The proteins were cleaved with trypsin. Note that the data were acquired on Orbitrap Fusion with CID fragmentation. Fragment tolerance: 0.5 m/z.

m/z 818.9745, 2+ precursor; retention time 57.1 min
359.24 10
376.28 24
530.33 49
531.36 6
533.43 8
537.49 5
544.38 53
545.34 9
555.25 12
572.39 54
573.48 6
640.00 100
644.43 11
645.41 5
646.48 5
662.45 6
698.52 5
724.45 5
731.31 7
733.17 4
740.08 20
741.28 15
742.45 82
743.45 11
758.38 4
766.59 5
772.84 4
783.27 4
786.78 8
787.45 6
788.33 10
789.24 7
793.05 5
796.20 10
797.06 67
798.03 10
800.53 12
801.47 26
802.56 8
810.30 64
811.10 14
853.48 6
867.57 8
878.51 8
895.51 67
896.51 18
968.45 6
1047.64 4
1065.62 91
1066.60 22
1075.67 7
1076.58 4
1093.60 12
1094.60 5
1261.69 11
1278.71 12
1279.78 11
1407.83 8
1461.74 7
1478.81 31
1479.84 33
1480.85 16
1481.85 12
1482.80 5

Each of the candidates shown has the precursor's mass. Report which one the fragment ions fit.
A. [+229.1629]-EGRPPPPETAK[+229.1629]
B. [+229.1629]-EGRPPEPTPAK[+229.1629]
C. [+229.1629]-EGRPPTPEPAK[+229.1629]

Option B: [+229.1629]-EGRPPEPTPAK[+229.1629].

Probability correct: 99%
Assigned peaks: y1 (376.28), y4 (645.41), y5 (742.45), y7 (968.45), y8 (1065.62), y8^2+ (533.43), y10 (1278.71), y10^2+ (640.00), b1 (359.24), b3 (572.39), b5 (766.59), b6 (895.51), b8 (1093.60), b10 (1261.69), y5-H2O (724.45), y6-H2O (853.48), y8-H2O (1047.64), b3-NH3 (555.25), b6-NH3 (878.51), b8-H2O (1075.67), y3 or a3 (544.38), precursor-H2O^2+ (810.30), b3 isotope (573.48), y5 isotope (743.45), b6 isotope (896.51), y8 isotope (1066.60), b8 isotope (1094.60), y10 isotope (1279.78)